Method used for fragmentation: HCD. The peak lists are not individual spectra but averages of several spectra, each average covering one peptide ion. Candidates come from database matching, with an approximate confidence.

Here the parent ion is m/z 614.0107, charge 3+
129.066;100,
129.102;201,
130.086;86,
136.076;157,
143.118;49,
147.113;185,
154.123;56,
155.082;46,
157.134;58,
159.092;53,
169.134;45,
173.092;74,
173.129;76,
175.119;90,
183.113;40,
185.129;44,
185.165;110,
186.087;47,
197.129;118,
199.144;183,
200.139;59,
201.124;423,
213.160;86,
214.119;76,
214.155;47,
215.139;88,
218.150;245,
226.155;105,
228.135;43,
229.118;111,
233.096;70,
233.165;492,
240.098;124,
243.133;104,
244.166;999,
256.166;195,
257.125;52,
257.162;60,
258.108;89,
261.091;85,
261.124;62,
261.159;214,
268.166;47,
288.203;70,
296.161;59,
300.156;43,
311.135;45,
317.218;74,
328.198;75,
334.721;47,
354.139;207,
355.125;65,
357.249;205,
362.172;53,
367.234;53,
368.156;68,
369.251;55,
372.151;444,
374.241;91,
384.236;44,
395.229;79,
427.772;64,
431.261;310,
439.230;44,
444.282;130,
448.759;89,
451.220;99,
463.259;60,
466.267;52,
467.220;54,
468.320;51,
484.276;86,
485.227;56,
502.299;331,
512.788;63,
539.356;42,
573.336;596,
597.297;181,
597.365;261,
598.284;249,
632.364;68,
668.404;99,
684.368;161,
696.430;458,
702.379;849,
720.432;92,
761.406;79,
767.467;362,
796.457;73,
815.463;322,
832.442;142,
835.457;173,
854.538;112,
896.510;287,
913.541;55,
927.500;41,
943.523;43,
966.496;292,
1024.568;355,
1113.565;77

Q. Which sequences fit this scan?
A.
* DLGK(+71.04)LVAEQIEAAGGVAK, 99%

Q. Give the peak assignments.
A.
129.10,y(1)-H2O+
130.09,y(1)-NH3+
147.11,y(1)+
186.09,int AGG
200.14,y(2)-H2O+
201.12,a(2)+
214.12,int GGV
218.15,y(2)+
228.14,int GVA
229.12,b(2)+
257.13,int AAGG
300.16,int VAE
317.22,y(3)+
374.24,y(4)+
431.26,y(5)+
463.26,y(10)-H2O++
502.30,y(6)+
573.34,y(7)+
684.37,y(8)-H2O+
702.38,y(8)+
815.46,y(9)+
943.52,y(10)+